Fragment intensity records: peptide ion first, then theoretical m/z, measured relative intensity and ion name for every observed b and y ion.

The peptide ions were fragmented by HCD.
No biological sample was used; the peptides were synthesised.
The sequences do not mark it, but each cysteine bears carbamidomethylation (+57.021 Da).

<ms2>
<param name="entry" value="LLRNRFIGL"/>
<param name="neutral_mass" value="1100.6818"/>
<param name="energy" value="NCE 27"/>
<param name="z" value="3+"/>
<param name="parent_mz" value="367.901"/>
<mzs>132.102 189.123 327.214 400.748 438.264 457.290 485.801 494.806</mzs>
<intensities>1700 900 2800 2300 700 1400 10000 2200</intensities>
<ann>"y1" "y2" "b5²⁺" "b6²⁺" "y7²⁺" "b7²⁺" "b8²⁺" "y8²⁺"</ann>
</ms2>

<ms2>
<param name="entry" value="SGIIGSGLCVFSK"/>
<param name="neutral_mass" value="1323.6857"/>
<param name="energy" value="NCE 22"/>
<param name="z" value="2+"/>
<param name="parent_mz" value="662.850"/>
<mzs>147.113 234.145 258.145 371.229 381.213 428.250 480.282 515.282 534.281 572.304 590.823 640.312 685.388 753.396 810.418 845.419 897.450 944.487 954.471 1067.555 1091.555 1178.587</mzs>
<intensities>300 900 6899 2900 1200 1000 400 700 4099 200 800 1000 400 500 2000 200 2300 400 10000 3501 300 100</intensities>
<ann>"y1" "y2" "b3" "b4" "y3" "b5" "y4" "b6" "y10²⁺" "b7" "y11²⁺" "y5" "b8" "y6" "y7" "b9" "y8" "b10" "y9" "y10" "b11" "b12"</ann>
</ms2>

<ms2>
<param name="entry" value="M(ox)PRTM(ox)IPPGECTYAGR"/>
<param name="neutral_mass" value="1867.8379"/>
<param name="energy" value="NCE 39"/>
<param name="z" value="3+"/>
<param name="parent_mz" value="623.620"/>
<mzs>175.119 232.140 251.626 303.178 325.143 364.163 466.241 502.244 505.722 554.248 567.289 649.280 727.319 762.364 856.362 913.383 1010.436 1107.489</mzs>
<intensities>5698 1000 1000 1700 3201 500 2400 2400 3899 2600 3000 5898 3501 4600 1400 5000 10000 2400</intensities>
<ann>"y1" "y2" "b4²⁺" "y3" "b5²⁺" "y6²⁺" "y4" "b4" "y9²⁺" "y10²⁺" "y5" "b5" "y6" "b6" "y7" "y8" "y9" "y10"</ann>
</ms2>

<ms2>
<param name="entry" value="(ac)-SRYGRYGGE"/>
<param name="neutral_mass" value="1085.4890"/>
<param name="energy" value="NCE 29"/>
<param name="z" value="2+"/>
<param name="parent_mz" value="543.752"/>
<mzs>148.060 205.082 262.103 286.151 331.672 401.180 413.204 425.167 441.714 449.214 470.225 479.230 506.236 581.268 638.289 801.353</mzs>
<intensities>1700 1700 800 1600 1500 500 300 500 200 300 1100 10000 200 200 1801 2100</intensities>
<ann>"y1" "y2" "y3" "b2" "b5²⁺" "y7²⁺" "b6²⁺" "y4" "b7²⁺" "b3" "b8²⁺" "y8²⁺" "b4" "y5" "y6" "y7"</ann>
</ms2>

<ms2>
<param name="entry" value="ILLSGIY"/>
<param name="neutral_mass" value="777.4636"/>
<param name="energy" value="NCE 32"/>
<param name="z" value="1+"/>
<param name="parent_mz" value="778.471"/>
<mzs>182.081 227.175 295.165 340.259 352.187 427.292 439.219 484.313 552.303 597.397</mzs>
<intensities>1010 10000 1212 2222 303 1010 505 7271 505 808</intensities>
<ann>"y1" "b2" "y2" "b3" "y3" "b4" "y4" "b5" "y5" "b6"</ann>
</ms2>

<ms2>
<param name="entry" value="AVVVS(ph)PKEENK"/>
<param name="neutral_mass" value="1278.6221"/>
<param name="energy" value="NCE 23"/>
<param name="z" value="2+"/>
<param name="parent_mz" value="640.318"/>
<mzs>147.113 171.113 261.156 270.181 369.250 390.198 505.731 519.241 555.266 744.389 890.438 911.387 1010.455 1019.481 1109.524 1133.524</mzs>
<intensities>1300 2800 4199 4299 1400 1000 5098 900 10000 5400 1200 4800 3401 5000 1899 1500</intensities>
<ann>"y1" "b2" "y2" "b3" "b4" "y3" "y8²⁺" "y4" "y9²⁺" "y6" "b8" "y7" "y8" "b9" "y9" "b10"</ann>
</ms2>

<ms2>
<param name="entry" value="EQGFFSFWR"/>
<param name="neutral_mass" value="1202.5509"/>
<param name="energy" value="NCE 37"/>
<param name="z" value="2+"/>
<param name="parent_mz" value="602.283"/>
<mzs>175.119 258.108 315.130 361.198 508.267 595.299 742.367 889.436 946.457 1074.516</mzs>
<intensities>3799 800 400 2200 2500 8701 10000 2000 9502 100</intensities>
<ann>"y1" "b2" "b3" "y2" "y3" "y4" "y5" "y6" "y7" "y8"</ann>
</ms2>

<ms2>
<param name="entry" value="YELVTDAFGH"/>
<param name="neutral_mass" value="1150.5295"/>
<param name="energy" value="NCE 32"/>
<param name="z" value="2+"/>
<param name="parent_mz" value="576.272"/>
<mzs>156.077 213.098 293.113 360.167 406.197 431.204 546.231 647.278 746.347 859.431 988.473</mzs>
<intensities>4299 3899 10000 2000 2200 1801 1500 5898 3401 4099 500</intensities>
<ann>"y1" "y2" "b2" "y3" "b3" "y4" "y5" "y6" "y7" "y8" "y9"</ann>
</ms2>

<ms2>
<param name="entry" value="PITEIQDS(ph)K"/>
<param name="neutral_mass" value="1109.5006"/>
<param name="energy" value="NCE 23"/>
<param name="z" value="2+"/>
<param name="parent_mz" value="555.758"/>
<mzs>147.113 211.144 312.192 314.111 429.138 441.234 554.318 557.197 670.281 682.377 797.404 799.323 900.371 1013.455</mzs>
<intensities>300 6499 1500 800 500 1000 900 400 800 500 700 800 10000 1000</intensities>
<ann>"y1" "b2" "b3" "y2" "y3" "b4" "b5" "y4" "y5" "b6" "b7" "y6" "y7" "y8"</ann>
</ms2>

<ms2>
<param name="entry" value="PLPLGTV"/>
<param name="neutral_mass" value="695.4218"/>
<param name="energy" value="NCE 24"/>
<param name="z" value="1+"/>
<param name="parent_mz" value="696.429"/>
<mzs>211.144 308.197 421.281 478.302 486.292 579.350 599.376</mzs>
<intensities>300 200 800 800 10000 1500 300</intensities>
<ann>"b2" "b3" "b4" "b5" "y5" "b6" "y6"</ann>
</ms2>

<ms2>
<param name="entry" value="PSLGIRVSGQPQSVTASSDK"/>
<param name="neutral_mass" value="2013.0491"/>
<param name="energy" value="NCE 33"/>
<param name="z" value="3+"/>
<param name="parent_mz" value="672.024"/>
<mzs>147.113 185.092 262.140 298.176 312.695 349.172 355.198 436.204 468.282 498.285 507.241 510.254 546.812 608.289 610.841 624.383 654.357 707.357 723.451 773.895 794.389 810.483 830.437 858.947 867.505 915.489 922.448 959.005 995.563 1019.500 1220.675</mzs>
<intensities>1000 3000 1100 400 200 1600 400 2200 100 1700 1801 4700 600 4399 600 400 300 1899 300 500 6699 400 500 2600 1400 3000 1500 4199 10000 3999 200</intensities>
<ann>"y1" "b2" "y2" "b3" "b6²⁺" "y3" "b4" "y4" "b5" "b10²⁺" "y5" "y10²⁺" "b11²⁺" "y6" "b12²⁺" "b6" "b13²⁺" "y7" "b7" "y15²⁺" "y8" "b8" "y16²⁺" "y17²⁺" "b9" "y18²⁺" "y9" "y19²⁺" "b10" "y10" "b12"</ann>
</ms2>

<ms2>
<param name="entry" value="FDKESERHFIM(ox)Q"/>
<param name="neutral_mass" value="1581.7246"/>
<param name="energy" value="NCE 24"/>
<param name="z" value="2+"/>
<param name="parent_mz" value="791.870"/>
<mzs>147.076 263.103 294.112 391.198 407.196 520.240 554.264 588.775 596.774 607.272 645.317 660.822 691.323 718.335 718.835 736.315 847.424 892.416 976.467 1029.475 1063.499 1176.543 1192.542 1289.627 1436.663</mzs>
<intensities>519 130 5586 649 1688 1299 779 909 260 390 3896 7920 909 1039 10000 649 909 909 260 1169 1299 1428 909 2727 130</intensities>
<ann>"y1" "b2" "y2" "b3" "y3" "b4" "y4" "b9²⁺" "y9²⁺" "b5" "b10²⁺" "y10²⁺" "y5" "y11²⁺" "b11²⁺" "b6" "y6" "b7" "y7" "b8" "y8" "b9" "y9" "b10" "b11"</ann>
</ms2>

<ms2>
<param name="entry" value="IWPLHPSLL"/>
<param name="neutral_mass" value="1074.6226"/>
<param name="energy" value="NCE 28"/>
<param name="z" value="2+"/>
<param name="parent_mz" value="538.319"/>
<mzs>132.102 245.186 300.171 388.737 429.271 481.777 566.330 679.414 776.466 962.546</mzs>
<intensities>500 900 3101 700 800 500 600 200 10000 600</intensities>
<ann>"y1" "y2" "b2" "y7²⁺" "y4" "y8²⁺" "y5" "y6" "y7" "y8"</ann>
</ms2>

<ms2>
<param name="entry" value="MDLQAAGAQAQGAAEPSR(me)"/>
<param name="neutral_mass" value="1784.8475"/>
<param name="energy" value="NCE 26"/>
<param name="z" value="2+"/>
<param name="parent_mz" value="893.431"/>
<mzs>189.135 247.075 276.167 360.159 373.219 488.217 502.262 559.254 573.299 614.307 630.292 644.336 649.826 687.313 701.358 713.855 758.350 770.397 829.416 886.409 900.453 957.446 1028.512 1085.504 1099.549 1142.526 1156.571 1213.563 1227.608 1284.600 1298.645 1413.643 1426.703</mzs>
<intensities>400 1100 100 1200 6602 1899 2200 3000 1899 300 2800 900 600 1100 4099 1200 1899 800 3201 1300 4800 1500 5000 1000 2300 400 10000 500 6401 500 4099 900 300</intensities>
<ann>"y1" "b2" "y2" "b3" "y3" "b4" "y4" "b5" "y5" "y13²⁺" "b6" "y6" "y14²⁺" "b7" "y7" "y15²⁺" "b8" "y16²⁺" "y8" "b9" "y9" "b10" "y10" "b11" "y11" "b12" "y12" "b13" "y13" "b14" "y14" "b15" "y15"</ann>
</ms2>